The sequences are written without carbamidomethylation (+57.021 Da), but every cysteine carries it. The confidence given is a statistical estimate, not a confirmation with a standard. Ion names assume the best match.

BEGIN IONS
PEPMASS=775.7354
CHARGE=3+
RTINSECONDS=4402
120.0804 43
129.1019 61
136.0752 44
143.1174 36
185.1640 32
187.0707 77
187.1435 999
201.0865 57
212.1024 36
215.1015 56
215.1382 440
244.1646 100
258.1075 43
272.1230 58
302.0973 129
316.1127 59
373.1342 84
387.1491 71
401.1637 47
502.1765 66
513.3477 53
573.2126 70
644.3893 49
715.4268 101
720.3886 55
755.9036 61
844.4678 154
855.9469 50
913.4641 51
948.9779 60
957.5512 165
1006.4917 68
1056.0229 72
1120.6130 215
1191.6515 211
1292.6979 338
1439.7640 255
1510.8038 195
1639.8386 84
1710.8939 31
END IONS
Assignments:
ion	m/z
F immonium	120.0804
y1-H2O	129.1019
Y immonium	136.0752
int(DA)	187.0707
a2	187.1435
int(AE)	201.0865
int(VD)	215.1015
b2	215.1382
y2	244.1646
int(ADA)	258.1075
int(AEA)	272.1230
int(DAD)	302.0973
int(DAE)	316.1127
int(DADA)	373.1342
int(ADAE)	387.1491
int(VDAD)	401.1637
y4	513.3477
y5	644.3893
y6	715.4268
y12^2+	720.3886
y13^2+	755.9036
y7	844.4678
y15^2+	855.9469
y16^2+	913.4641
y17^2+	948.9779
y8	957.5512
y18^2+	1006.4917
y19^2+	1056.0229
y9	1120.6130
y10	1191.6515
y11	1292.6979
y12	1439.7640
y13	1510.8038
y14	1639.8386
y15	1710.8939
Rank 1: TLVDADAEAFTAYLEAMRLPK, 99%
PTMs: none | Theoretical neutral mass: 2324.1722 Da | Precursor mass error: +5.2 ppm | Share of listed intensity explained: 95% | Cleavages seen: 17 of 20 | Residues whose order the peaks leave open: T1-L2, R18-L19, P20-K21

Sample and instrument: This sample is of Homo sapiens origin. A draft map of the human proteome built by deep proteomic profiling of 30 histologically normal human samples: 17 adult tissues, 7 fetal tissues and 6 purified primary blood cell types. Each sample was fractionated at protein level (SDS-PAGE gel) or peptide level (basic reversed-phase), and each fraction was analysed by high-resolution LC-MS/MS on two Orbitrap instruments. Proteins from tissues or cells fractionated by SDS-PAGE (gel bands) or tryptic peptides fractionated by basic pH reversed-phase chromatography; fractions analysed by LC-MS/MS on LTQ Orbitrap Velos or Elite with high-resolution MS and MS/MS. Conditions of this sample: clinical group: histologically normal; time: fetal; material: liver; extract: basic reversed-phase peptide fractionation; method: basic reversed-phase fractionation, LTQ Orbitrap Elite; fraction: 01. Precursors were fragmented using HCD.